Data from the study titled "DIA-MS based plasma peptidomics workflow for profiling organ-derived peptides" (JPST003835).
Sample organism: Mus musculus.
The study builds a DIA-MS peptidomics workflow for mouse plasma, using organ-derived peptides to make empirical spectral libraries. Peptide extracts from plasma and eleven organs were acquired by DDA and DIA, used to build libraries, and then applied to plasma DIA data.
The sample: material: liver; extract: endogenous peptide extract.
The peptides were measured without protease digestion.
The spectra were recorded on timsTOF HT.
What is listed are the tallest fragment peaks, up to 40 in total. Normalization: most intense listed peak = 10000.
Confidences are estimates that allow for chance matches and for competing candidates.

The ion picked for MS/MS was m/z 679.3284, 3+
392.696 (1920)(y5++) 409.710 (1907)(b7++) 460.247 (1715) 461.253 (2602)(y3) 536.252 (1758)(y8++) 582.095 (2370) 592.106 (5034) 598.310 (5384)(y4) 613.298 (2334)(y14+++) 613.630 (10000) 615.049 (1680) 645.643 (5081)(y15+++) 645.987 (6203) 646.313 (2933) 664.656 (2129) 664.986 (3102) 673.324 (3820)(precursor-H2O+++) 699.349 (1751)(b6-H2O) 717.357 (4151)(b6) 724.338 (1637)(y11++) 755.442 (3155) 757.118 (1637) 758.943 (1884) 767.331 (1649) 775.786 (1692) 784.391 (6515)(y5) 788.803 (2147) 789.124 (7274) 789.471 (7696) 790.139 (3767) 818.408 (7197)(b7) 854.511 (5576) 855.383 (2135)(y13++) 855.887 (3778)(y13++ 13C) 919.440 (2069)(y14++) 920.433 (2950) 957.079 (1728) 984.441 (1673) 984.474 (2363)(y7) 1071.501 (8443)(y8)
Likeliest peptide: TPKFDQTFSAEWHQWK - 99%
Modifications: none
Elemental formula: C96H130N24O26
Monoisotopic mass: 2034.9588 Da
Cleavages seen: 11 of 15
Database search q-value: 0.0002
From protein: Procathepsin L (Ctsl, P06797)
Position in protein: 18-33
Taxon: Mus musculus
Measured neutral mass: 2034.963 Da
Stretches of unproven order: F4-D5, A10-E11, Q14-K16